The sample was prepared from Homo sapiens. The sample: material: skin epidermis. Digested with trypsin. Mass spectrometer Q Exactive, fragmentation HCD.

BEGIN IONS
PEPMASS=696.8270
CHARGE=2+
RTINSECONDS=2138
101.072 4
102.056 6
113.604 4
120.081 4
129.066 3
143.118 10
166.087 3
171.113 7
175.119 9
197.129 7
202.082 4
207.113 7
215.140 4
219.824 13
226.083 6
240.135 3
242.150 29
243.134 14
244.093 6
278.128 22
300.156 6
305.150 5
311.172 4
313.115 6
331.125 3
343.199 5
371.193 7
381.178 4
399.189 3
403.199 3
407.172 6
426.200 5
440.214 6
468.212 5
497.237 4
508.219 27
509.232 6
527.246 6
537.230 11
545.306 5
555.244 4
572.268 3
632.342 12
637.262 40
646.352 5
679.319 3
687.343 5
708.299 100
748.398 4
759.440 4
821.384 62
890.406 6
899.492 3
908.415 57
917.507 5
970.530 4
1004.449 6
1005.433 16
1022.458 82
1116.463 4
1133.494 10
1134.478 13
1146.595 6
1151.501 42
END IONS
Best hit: AGLENSLAETECR
Posterior probability: 99%
Chemical formula: C55H93N17O23S
Error: +3.1 ppm
Neutral mass: 1391.639 Da
Order not shown by the fragments: A1-G2
Peak labels:
ion	m/z
a2	101.072
immonium E	102.056
b2	129.066
int(GL-CO)	143.118
int(GL)	171.113
y1	175.119
int(NS)	202.082
int(LE-CO)	215.140
int(EN-H2O)	226.083
b3	242.150
int(LE)	243.134
int(EN)	244.093
y2	278.128
int(GLE)	300.156
int(ENS-H2O)	313.115
int(ENS)	331.125
a4	343.199
b4	371.193
y3	407.172
b5-NH3	468.212
y4	508.219
b6-NH3	555.244
b6	572.268
y5	637.262
y6	708.299
y7	821.384
y8-H2O	890.406
y8	908.415
y9-H2O	1004.449
y9-NH3	1005.433
y9	1022.458
y10-H2O	1133.494
y10-NH3	1134.478
y10	1151.501